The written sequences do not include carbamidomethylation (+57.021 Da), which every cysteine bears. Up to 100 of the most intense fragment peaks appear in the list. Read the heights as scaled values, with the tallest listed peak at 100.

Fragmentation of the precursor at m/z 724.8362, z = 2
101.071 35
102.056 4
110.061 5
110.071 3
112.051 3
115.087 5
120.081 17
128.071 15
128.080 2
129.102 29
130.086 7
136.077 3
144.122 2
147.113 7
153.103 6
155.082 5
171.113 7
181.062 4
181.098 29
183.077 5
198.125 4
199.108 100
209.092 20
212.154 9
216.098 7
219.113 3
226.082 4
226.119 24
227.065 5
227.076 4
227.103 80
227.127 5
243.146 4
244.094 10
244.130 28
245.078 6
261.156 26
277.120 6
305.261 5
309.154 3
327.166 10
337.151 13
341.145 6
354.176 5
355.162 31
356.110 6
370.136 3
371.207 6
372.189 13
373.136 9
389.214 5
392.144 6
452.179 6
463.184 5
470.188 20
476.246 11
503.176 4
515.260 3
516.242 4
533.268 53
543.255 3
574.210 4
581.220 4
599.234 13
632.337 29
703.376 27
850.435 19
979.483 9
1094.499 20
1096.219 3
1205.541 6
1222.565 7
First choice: (+26)-EAQDEFAVGSQNK (85%)
Mods: an acetaldehyde adduct on the N-terminus; Calculated monoisotopic mass: 1447.6579 Da; Explained intensity: 80%; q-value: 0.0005; Protein: Acetyl-CoA acetyltransferase (phaA, P14611); Organism: Cupriavidus necator; Neutral mass: 1447.658 Da
Fragment annotation: {"199.108": "a2", "227.103": "b2", "533.268": "y5", "101.071": "imm(Q)", "355.162": "b3", "129.102": "y1-H2O", "632.337": "y6", "244.130": "y2-NH3", "703.376": "y7", "261.156": "y2", "209.092": "b2-H2O", "470.188": "b4", "850.435": "y8", "120.081": "imm(F)", "128.071": "a1", "337.151": "b3-H2O", "372.189": "y3-NH3", "599.234": "b5", "476.246": "y4", "244.094": "int QD", "327.166": "a3", "373.136": "int QDE", "979.483": "y9", "1222.565": "y11", "147.113": "y1", "130.086": "y1-NH3", "171.113": "int AV", "216.098": "int SQ", "452.179": "b4-H2O", "392.144": "int DEF", "371.207": "y3-H2O", "277.120": "int EF", "1205.541": "y11-NH3", "245.078": "int DE", "227.065": "int DE-H2O", "389.214": "y3", "463.184": "int DEFA", "581.220": "b5-H2O", "516.242": "y5-NH3", "102.056": "imm(E)", "243.146": "y2-H2O", "515.260": "y5-H2O", "219.113": "int FA"}

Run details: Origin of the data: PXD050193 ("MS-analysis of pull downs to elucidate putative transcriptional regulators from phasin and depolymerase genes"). The sample derives from Cupriavidus necator H16. Recorded for this sample: strain: Re2058/pCB113 (derived from H16); material: promoter pull-down eluate from crude protein extract; medium: mineral salts medium with canola oil and urea; treatment: promoter DNA pull-down. The protease here was trypsin. The measurements were made on Q Exactive HF. Fragment m/z values are singly charged equivalents where a charge could be assigned, and as recorded otherwise.